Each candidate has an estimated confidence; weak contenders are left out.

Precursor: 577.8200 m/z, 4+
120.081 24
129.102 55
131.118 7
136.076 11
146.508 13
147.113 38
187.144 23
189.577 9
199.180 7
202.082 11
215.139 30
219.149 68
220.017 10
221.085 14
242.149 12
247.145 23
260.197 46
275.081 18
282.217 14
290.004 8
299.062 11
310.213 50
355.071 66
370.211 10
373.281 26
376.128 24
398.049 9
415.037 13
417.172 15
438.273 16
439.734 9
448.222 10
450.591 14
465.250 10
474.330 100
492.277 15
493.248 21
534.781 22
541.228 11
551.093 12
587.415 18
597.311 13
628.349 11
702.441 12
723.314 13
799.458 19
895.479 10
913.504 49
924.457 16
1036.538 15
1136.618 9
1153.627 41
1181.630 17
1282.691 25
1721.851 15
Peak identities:
147.113  y1
260.197  y2
373.281  y3
187.144  y3 2+
474.330  y4
587.415  y5
702.441  y6
799.458  y7
913.504  y8
247.145  b2
534.781  b9 2+
1181.630  b10
1282.691  b11
1721.851  b15
129.102  y1-H2O
219.149  a2
202.082  internal-NS
215.139  internal-LT
120.081  Imm-F
136.076  Imm-Y
Potential peptides:
1. VFKNSKYNSLTINN[Ammonia-loss]DITLLK - 65%
2. VFKNSKYNSLTIN[Ammonia-loss]NDITLLK - 10%
Neutral mass: 2307.251 Da

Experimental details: Peptides were generated by digestion with trypsin. For these spectra the fragmentation method was HCD.